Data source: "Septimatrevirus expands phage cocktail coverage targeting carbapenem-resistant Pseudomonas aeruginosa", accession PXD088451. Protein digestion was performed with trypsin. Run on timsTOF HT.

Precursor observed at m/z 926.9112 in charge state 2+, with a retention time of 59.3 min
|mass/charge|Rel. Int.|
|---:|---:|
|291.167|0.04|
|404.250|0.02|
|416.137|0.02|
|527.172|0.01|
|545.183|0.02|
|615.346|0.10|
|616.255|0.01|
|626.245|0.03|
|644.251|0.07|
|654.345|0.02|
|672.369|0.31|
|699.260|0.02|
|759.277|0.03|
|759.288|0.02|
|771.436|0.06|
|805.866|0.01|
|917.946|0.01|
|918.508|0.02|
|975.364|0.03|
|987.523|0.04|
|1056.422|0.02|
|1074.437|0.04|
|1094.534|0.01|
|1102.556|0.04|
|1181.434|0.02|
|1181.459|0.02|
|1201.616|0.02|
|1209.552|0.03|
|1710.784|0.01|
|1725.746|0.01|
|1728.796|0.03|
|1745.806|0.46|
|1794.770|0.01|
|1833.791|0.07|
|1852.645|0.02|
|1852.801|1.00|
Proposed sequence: no confident match
Precursor neutral mass: 1851.808 Da